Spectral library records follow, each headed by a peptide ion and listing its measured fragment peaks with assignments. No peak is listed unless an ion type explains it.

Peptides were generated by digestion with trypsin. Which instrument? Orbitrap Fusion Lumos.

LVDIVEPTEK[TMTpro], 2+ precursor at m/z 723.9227
185.165	9	a_2
201.123	12	DI-CO internal
213.160	13	b_2
215.103	1	VD internal
229.118	15	DI internal
231.097	1	TE internal
300.191	2	a_3
305.215	3	tag ion
310.176	1	b_3-H2O
328.186	89	b_3
342.202	7	IVE internal
413.276	18	a_4
427.254	8	VDIV internal
441.270	18	b_4
451.320	24	y_1
457.228	10	DIVE internal
512.343	3	a_5
540.337	3	b_5
562.353	2	y_2-H2O
580.362	13	y_2
663.401	1	y_3-H2O
681.411	15	y_3
760.452	5	y_4-H2O
778.463	100	y_4
889.495	17	y_5-H2O
907.505	21	y_5
988.569	1	y_6-H2O
1006.572	11	y_6
1234.689	2	y_8
Estimated confidence: high

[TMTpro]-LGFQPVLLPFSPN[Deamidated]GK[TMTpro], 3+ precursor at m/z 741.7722
169.133	15	PV-CO internal
197.128	8	PV internal
213.086	1	PN[Deamidated] internal
217.133	10	PF-CO internal
235.107	2	FS internal
245.128	13	PF internal
305.213	6	tag ion
310.212	7	PVL internal
332.160	15	PFS internal
360.714	32	y_4(2+)
390.303	6	a_1
404.230	9	y_5(2+)
418.298	24	b_1
451.319	13	y_1
475.320	13	b_2
508.341	35	y_2
526.291	5	y_7(2+)
544.238	1	PFSPN[Deamidated] internal
594.393	3	a_3
605.357	1	y_3-H2O
606.343	1	y_3-NH3
622.388	22	b_3
623.367	31	y_3
702.412	3	y_4-H2O
720.420	53	y_4
722.451	7	a_4
750.445	100	b_4
807.453	9	y_5
847.497	3	b_5
918.573	5	a_6
929.542	1	b_6-NH3
946.567	23	b_6
954.516	3	y_6
1031.657	3	a_7
1033.558	1	y_7-H2O
1051.572	18	y_7
1059.652	19	b_7
1144.741	1	a_8
1172.734	8	b_8
Estimated confidence: high